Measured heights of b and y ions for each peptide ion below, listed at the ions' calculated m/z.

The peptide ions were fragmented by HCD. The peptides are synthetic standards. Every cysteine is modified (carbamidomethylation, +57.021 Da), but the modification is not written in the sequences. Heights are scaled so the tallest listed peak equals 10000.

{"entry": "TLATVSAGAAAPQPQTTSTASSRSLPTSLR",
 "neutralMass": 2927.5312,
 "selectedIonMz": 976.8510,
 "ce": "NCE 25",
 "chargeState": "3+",
 "moz": [175.119,215.139,286.176,387.224,387.229,486.292,573.324,573.336,772.420,895.474,1008.029,1043.548,1079.067,1114.585,1143.096,1178.609,1178.614,1222.130,1271.665,1322.188,1357.707],
 "relInt": [530,793,318,711,711,451,358,358,357,1266,10000,4302,5542,2354,7437,3083,3083,8228,1621,291,480],
 "assignment": ["y1","b2","b3","b4","y7^2","b5","b6","y5","b9","y17^2","y19^2","y20^2","y21^2","y22^2","y23^2","b25^2","y24^2","y25^2","y26^2","y27^2","y28^2"]}

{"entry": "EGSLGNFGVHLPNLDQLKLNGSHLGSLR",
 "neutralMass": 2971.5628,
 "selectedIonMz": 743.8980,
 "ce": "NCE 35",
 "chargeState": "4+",
 "moz": [175.119,187.071,274.103,288.203,341.703,375.235,413.730,432.257,432.258,470.752,527.294,545.341,591.341,621.346,647.883,682.399,704.727,711.912,764.397,769.426,769.432,805.780,825.968,826.453,862.802,866.786,882.989,931.516,940.496,988.058,1053.580,1056.587,1134.632,1181.675,1293.699,1294.759,1422.818,1537.844,1862.024],
 "relInt": [3992,2244,1864,848,1000,626,464,6367,6367,682,1393,4001,2822,937,690,2368,472,530,414,2168,2168,447,823,5679,707,370,967,10000,8438,2123,8579,1466,452,4182,433,1392,891,502,463],
 "assignment": ["y1","b2","b3","y2","y6^2","y3","y8^2","y4","y12^3","y9^2","y10^2","y5","y11^2","y17^3","y12^2","y6","y19^3","y13^2","b22^3","y14^2","y7","y22^3","y15^2","y8","y24^3","b25^3","y16^2","y17^2","y9","y18^2","y10","y19^2","y21^2","y11","y24^2","y12","y13","y14","y17"]}

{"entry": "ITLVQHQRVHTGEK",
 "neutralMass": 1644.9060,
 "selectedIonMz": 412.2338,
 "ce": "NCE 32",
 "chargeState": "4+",
 "moz": [147.113,215.139,276.155,276.156,333.177,364.528,407.215,413.730,434.225,440.237,477.759,477.932,511.615,546.289,571.283,610.318,659.852,670.352,716.394,826.453,954.512,1091.570],
 "relInt": [1713,4519,406,406,1477,251,142,275,2529,1522,1245,1282,792,5732,913,4580,10000,367,1080,624,787,694],
 "assignment": ["y1","b2","y2","y7^3","y3","y9^3","y10^3","y7^2","y4","y11^3","y8^2","y12^3","y13^3","y9^2","y5","y10^2","y11^2","y6","y12^2","y7","y8","y9"]}

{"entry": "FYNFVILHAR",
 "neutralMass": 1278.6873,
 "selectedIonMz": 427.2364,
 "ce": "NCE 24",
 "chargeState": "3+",
 "moz": [175.119,192.111,246.156,248.653,305.195,311.139,354.729,383.215,425.182,428.264,485.285,496.299,566.817,572.250,609.383,671.319,708.452,784.403,855.520,969.563],
 "relInt": [580,530,1117,590,1477,1969,1897,4490,2311,2551,7500,6919,4446,608,10000,434,6216,96,1450,251],
 "assignment": ["y1","y3^2","y2","y4^2","y5^2","b2","y6^2","y3","b3","y7^2","y8^2","y4","y9^2","b4","y5","b5","y6","b6","y7","y8"]}

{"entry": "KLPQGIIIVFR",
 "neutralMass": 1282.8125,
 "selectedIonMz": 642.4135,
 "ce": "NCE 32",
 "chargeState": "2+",
 "moz": [175.119,242.186,322.187,421.256,473.298,521.824,534.340,578.366,647.424,760.508,817.529,945.588,1042.641,1155.725],
 "relInt": [618,757,300,553,311,10000,946,709,2155,457,5186,1807,6948,605],
 "assignment": ["y1","b2","y2","y3","y8^2","y9^2","y4","y10^2","y5","y6","y7","y8","y9","y10"]}

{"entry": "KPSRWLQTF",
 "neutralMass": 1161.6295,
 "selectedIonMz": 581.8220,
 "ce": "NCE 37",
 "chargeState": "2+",
 "moz": [166.086,226.155,267.134,328.187,395.193,448.759,469.288,499.283,517.775,655.367,850.457,896.510,937.489,997.558,1034.542],
 "relInt": [2313,343,1484,54,105,670,436,345,193,341,233,1356,1683,115,10000],
 "assignment": ["y1","b2","y2","b5^2","y3","b7^2","b4","b8^2","y8^2","b5","y6","b7","y7","b8","y8"]}

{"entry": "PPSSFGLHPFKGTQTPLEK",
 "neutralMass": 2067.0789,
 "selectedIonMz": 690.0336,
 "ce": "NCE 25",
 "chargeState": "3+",
 "moz": [147.113,276.155,412.208,486.292,534.269,573.267,598.317,623.346,686.351,791.904,823.410,873.468,893.978,937.494,961.494,986.020,1001.563,1245.684],
 "relInt": [4776,1258,4644,3926,2293,1165,3507,10000,3493,2794,8776,6222,1325,4427,2294,9266,2823,1954],
 "assignment": ["y1","y2","b8^2","y4","b10^2","b6","b11^2","y11^2","b7","b15^2","b8","y8","y16^2","y17^2","b18^2","y18^2","y9","y11"]}

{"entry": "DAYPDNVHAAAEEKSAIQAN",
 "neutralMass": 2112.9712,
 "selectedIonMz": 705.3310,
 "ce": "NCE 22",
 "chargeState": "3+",
 "moz": [133.061,187.071,204.098,332.156,350.135,566.286,776.889,834.403,835.376,882.929,891.918,955.948,964.461],
 "relInt": [4871,776,643,375,1318,213,289,376,300,10000,262,775,955],
 "assignment": ["y1","b2","y2","y3","b3","y11^2","y15^2","y16^2","b16^2","y17^2","b17^2","b18^2","y18^2"]}

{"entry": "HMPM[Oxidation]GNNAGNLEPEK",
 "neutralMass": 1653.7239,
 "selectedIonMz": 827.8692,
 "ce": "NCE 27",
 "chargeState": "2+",
 "moz": [147.113,269.107,373.208,502.251,693.820,759.340,869.339,1142.544,1153.488,1282.530,1386.632],
 "relInt": [294,10000,4805,482,6299,2272,543,359,409,2377,7534],
 "assignment": ["y1","b2","y3","y4","y13^2","y14^2","b8","y11","b11","b12","y13"]}

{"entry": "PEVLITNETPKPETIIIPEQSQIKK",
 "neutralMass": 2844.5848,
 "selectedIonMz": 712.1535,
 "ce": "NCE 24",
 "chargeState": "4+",
 "moz": [147.113,227.103,275.208,326.171,366.224,388.292,430.745,439.255,479.272,516.350,535.814,541.982,552.339,592.356,603.382,617.031,650.714,653.387,660.364,724.885,731.441,731.742,765.425,767.430,775.409,803.120,812.469,831.951,840.814,860.484,873.837,888.493,896.472,916.851,925.043,945.035,957.536,975.567,997.520,1070.620,1094.573,1147.634,1183.704,1222.668,1319.721,1662.895],
 "relInt": [292,3293,278,2001,115,73,43,1489,10000,86,1769,46,1482,340,265,163,235,528,115,141,414,136,625,914,1588,757,276,3015,893,402,1381,2040,909,277,294,318,8071,89,861,586,71,81,207,114,66,96],
 "assignment": ["y1","b2","y2","b3","y6^2","y3","y7^2","b4","y8^2","y4","y9^2","y14^3","b5","y10^2","y5","y16^3","y17^3","b6","b12^2","b13^2","y6","y19^3","y20^3","b7","b14^2","y21^3","y14^2","b15^2","y22^3","y7","y23^3","b16^2","b8","y24^3","y16^2","b17^2","y8","y17^2","b9","y9","b10","y20^2","y10","b11","b12","b15"]}

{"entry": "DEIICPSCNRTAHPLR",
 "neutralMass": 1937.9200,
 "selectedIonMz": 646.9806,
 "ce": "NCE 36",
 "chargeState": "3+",
 "moz": [175.119,245.077,358.161,385.256,654.833,734.848,791.391,847.932],
 "relInt": [2996,8223,2551,1547,9453,10000,8232,1373],
 "assignment": ["y1","b2","b3","y3","y11^2","y12^2","y13^2","y14^2"]}

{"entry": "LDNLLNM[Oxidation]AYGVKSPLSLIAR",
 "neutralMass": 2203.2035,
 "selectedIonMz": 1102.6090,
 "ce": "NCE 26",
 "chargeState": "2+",
 "moz": [175.119,246.156,343.161,359.240,456.245,559.356,569.329,683.372,769.493,818.448,830.408,856.525,874.990,901.445,931.532,984.620,988.554,1064.508,1083.688,1140.710,1220.598,1303.773,1374.810,1435.725,1635.889],
 "relInt": [1523,1366,681,546,1682,407,1278,399,4265,4128,541,5981,1238,587,508,4905,10000,626,607,6011,1694,3589,2201,581,594],
 "assignment": ["y1","y2","b3","y3","b4","y5","b5","b6","y7","y15^2","b7","y8","y16^2","b8","y17^2","y9","y18^2","b9","y10","y11","b11","y12","y13","b13","y15"]}

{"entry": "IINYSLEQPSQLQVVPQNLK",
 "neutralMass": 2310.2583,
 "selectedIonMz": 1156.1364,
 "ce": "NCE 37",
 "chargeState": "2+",
 "moz": [147.113,227.175,260.197,341.218,374.240,502.298,504.282,591.314,599.351,698.420,797.488,833.440,925.547,961.499,1038.631,1350.774],
 "relInt": [412,1487,287,2646,1896,445,321,431,10000,1401,295,164,171,90,139,489],
 "assignment": ["y1","b2","y2","b3","y3","y4","b4","b5","y5","y6","y7","b7","y8","b8","y9","y12"]}